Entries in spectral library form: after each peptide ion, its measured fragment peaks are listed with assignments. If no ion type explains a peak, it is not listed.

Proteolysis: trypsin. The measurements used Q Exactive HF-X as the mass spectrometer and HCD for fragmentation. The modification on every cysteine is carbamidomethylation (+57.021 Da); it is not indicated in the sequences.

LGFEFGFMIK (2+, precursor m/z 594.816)
104.054/3 [M immonium]
120.083/100 [F immonium]
129.104/9 [y1-H2O]
130.088/6 [y1-NH3]
143.120/8 [a2]
147.114/13 [y1]
171.115/15 [b2]
177.105/10 [int(GF-CO)]
205.100/9 [int(GF)]
249.127/17 [int(FE-CO)]
260.201/9 [y2]
277.121/15 [int(FE)]
318.185/7 [b3]
334.144/7 [int(GFE)]
336.141/7 [int(GFM)]
352.169/8 [int(FGF)]
391.243/11 [y3]
419.234/3 [a4]
447.232/3 [b4]
481.215/4 [int(GFEF)]
483.210/5 [int(FGFM)]
538.313/4 [y4]
742.406/44 [y6]
853.434/7 [y7-H2O]
871.449/30 [y7]
1018.526/12 [y8]
1057.523/2 [y9-H2O]
1075.539/38 [y9]
Match probability: 0.99

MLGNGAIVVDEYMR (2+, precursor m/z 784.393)
104.055/20 [M immonium]
136.078/18 [Y immonium]
157.135/5 [int(AI-CO)]
172.074/5 [int(GN)]
175.121/16 [y1]
185.131/5 [int(AI)]
185.167/9 [int(IV-CO)]
213.163/7 [int(IV)]
217.140/100 [a2]
229.096/6 [int(GNG)]
242.155/5 [int(GAI)]
243.112/6 [int(NGA)]
245.135/34 [b2]
285.160/6 [int(LGN)]
300.133/6 [int(GNGA)]
302.158/13 [b3]
416.201/5 [b4]
456.197/15 [b5-NH3]
469.229/11 [y3]
527.234/20 [b6-NH3]
544.260/5 [b6]
598.273/28 [y4]
713.299/23 [y5]
775.384/16 [p-H2O++]
812.371/48 [y6]
911.441/83 [y7]
1024.525/66 [y8]
1095.564/17 [y9]
1152.585/27 [y10]
1266.632/10 [y11]
1306.631/8 [y12-NH3]
1323.655/38 [y12]
Match probability: 0.99

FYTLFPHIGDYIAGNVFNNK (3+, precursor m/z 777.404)
110.073/6 [H immonium]
120.083/92 [F immonium]
129.104/11 [y1-H2O]
136.078/72 [Y immonium]
147.115/5 [y1]
157.136/10 [int(IA-CO)]
185.131/7 [int(IA)]
187.147/6 [int(TL-CO)]
197.131/5 [int(TL-H2O)]
215.142/10 [int(TL)]
235.122/22 [int(PH)]
251.153/4 [int(HI)]
261.160/11 [y2]
262.121/4 [int(FN)]
265.121/4 [int(YT)]
283.148/100 [a2]
311.143/32 [b2]
348.206/6 [int(PHI)]
375.203/15 [y3]
394.181/14 [b3-H2O]
412.190/15 [b3]
507.270/7 [b4-H2O]
520.260/9 [int(PHIGD)]
522.275/23 [y4]
621.344/7 [y5]
735.390/7 [y6]
781.405/13 [y14++]
792.409/30 [y7]
821.422/6 [y15-NH3++]
829.929/39 [y15++]
846.427/4 [y8-NH3]
863.448/36 [y8]
903.468/11 [y16++]
976.537/5 [y9]
1010.527/22 [y18++]
1139.597/6 [y10]
1311.648/18 [y12]
1354.666/7 [b11]
1424.745/8 [y13]
Match probability: 0.99

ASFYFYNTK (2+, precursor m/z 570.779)
120.083/100 [F immonium]
129.104/32 [y1-H2O]
130.088/31 [y1-NH3]
131.083/7 [a2]
136.078/13 [Y immonium]
147.115/5 [y1]
159.079/12 [b2]
248.163/6 [y2]
288.139/15 [b3-H2O]
362.208/7 [y3]
525.271/16 [y4]
672.343/37 [y5]
835.406/28 [y6]
982.481/8 [y7]
Match probability: 0.99

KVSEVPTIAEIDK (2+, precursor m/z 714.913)
129.104/100 [y1-H2O]
130.089/6 [y1-NH3]
147.115/17 [y1]
228.174/14 [b2]
244.132/21 [y2-H2O]
262.143/14 [y2]
316.154/7 [int(VSE)]
375.230/8 [y3]
504.273/7 [y4]
512.280/7 [int(PTIAE)]
515.327/13 [a5]
543.323/20 [b5]
575.312/8 [y5]
706.398/9 [p-NH3++]
886.499/62 [y8]
985.573/10 [y9]
1054.594/7 [b10]
1201.647/43 [y11]
1300.714/11 [y12]
Match probability: 0.99